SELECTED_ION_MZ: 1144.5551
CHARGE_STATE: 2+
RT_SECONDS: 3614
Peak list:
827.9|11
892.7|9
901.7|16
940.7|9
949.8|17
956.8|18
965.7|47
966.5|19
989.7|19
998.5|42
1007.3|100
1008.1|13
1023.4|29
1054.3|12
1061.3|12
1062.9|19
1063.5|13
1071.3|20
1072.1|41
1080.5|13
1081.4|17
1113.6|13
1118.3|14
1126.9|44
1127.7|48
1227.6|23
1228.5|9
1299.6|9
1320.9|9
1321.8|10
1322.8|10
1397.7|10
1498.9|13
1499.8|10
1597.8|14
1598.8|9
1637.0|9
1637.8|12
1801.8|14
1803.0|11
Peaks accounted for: {"y16^2": 901.7, "y17^2": 965.7, "y8": 989.7, "b18^2": 1007.3, "y18^2": 1023.4, "y10": 1227.6, "y10+i": 1228.5, "b12": 1299.6, "y12": 1397.7, "y13": 1498.9, "y13+i": 1499.8, "y14": 1597.8, "y14+i": 1598.8, "b15": 1637.0, "b15+i": 1637.8, "y16": 1801.8}
ID: NEDKGFVTGLHTSHLNFDEK
Confidence: near certain
Other possibilities: n/a
Calculated mass: 2287.0869 Da
Precursor error: +3.8 ppm
Share of listed intensity explained: 44%
Bond coverage: 10 of 19
Precursor neutral mass: 2287.096 Da

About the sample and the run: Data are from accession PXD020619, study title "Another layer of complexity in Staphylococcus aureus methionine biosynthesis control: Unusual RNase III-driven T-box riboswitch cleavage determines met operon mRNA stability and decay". The analysed material came from Staphylococcus aureus subsp. aureus str. Newman. Sample details: strain: Newman; material: cells; medium: chemically defined medium without methionine; treatment: methionine addition after methionine deprivation; dose: 10 mM methionine; time: 60 min after methionine addition; method: Orbitrap Elite, label-free. The proteins had been digested by trypsin. Fragmentation was done with CID. Low-resolution MS/MS; allow 0.5 m/z on fragment masses.